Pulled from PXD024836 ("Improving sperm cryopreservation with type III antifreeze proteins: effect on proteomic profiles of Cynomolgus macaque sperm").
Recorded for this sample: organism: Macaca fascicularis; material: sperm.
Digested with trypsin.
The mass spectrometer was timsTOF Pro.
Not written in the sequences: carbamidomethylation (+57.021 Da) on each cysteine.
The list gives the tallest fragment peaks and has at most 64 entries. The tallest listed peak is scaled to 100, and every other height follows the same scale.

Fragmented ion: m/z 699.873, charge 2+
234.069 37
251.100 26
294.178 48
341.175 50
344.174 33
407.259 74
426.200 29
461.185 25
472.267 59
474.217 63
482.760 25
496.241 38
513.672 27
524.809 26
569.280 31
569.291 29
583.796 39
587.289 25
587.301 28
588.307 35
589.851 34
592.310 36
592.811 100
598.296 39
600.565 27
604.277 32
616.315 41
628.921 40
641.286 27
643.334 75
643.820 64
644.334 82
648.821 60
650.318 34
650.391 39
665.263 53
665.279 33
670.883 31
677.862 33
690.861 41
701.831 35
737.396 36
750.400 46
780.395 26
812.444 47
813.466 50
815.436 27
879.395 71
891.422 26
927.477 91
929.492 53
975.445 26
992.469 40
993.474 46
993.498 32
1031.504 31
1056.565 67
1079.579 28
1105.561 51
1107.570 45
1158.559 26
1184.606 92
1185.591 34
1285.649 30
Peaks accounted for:
294.178 → y2
407.259 → y3
812.444 → y6
927.477 → y7
1184.606 → y9
592.811 → y9^2
1285.649 → y10
643.334 → y10^2
344.174 → b3
472.267 → b4
587.301 → b5
879.395 → b7
992.469 → b8
1105.561 → b9
583.796 → y9-18^2
569.291 → b5-18
975.445 → b8-17
690.861 → p-18^2
474.217 → internal TEKD
993.474 → b8 13C
Assignment: LTEKDYEILFK
How sure: 99%
Modified residues: none; Formula: C66H103N13O20; Monoisotopic mass: 1397.7442 Da; Intensity explained: 40%; Neutral mass: 1397.731 Da; Specificity: one end was not made by the enzyme; Order not fixed by the main ion series: Y6-E7, F10-K11